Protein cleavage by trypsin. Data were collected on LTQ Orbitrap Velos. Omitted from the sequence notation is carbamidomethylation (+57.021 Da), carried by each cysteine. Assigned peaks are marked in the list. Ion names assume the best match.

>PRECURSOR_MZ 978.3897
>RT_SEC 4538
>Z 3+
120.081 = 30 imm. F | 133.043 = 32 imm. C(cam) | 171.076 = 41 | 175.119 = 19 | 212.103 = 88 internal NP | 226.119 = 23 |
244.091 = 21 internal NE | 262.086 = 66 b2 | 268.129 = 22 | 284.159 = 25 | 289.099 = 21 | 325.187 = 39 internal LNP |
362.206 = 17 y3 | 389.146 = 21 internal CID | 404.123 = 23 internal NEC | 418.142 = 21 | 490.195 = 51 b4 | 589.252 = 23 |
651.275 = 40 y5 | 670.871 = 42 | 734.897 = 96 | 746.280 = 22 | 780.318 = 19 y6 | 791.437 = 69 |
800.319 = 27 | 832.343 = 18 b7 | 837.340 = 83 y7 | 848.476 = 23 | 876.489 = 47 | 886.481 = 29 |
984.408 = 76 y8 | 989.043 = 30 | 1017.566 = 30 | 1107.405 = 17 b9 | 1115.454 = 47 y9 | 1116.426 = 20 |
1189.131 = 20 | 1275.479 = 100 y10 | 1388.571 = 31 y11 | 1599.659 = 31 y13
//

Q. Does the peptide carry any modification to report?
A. No modification to report.

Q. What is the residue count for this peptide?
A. Number of residues: 24.

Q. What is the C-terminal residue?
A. Lysine, written K.

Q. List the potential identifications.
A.
- TCIDVNECDLNPNICMFGECENTK, fairly confident, 90%

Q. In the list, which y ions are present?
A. y3, y5, y6, y7, y8, y9, y10, y11 and y13.

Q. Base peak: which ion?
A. m/z 1275.479: y10, the last 10 residues (CMFGECENTK), charge 1+.

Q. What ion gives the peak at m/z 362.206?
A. m/z 362.206 = y3; the last 3 residues (NTK), charge 1+.